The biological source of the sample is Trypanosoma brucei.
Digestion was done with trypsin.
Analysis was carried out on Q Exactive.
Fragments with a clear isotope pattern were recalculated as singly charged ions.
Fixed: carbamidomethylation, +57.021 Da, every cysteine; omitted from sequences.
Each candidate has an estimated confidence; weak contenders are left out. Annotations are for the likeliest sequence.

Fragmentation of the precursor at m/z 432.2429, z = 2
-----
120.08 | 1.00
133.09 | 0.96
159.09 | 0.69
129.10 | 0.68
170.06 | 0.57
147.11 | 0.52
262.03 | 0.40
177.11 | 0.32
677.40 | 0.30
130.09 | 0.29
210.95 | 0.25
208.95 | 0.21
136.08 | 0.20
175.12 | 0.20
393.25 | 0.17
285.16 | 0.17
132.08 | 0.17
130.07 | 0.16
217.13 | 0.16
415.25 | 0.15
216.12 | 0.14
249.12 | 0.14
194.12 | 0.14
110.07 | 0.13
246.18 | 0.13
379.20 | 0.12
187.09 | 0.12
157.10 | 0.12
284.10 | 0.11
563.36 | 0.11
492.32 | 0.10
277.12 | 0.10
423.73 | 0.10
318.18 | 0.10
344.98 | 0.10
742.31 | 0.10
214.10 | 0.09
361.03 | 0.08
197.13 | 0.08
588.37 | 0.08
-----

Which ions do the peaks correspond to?
y1 +K 147.11 | y2 +V 246.18 | y3 +F 393.25 | y4 +V 492.32 | y5 +A 563.36 | y6 +N 677.40 | y1-H2O 129.10 | y1-NH3 130.09 | b2-NH3 284.10 | prec-NH3^2 423.73 | internal NAV 285.16 | internal AVF 318.18 | imm F 120.08 | imm W 159.09

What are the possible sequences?
1) WNAVFVK - high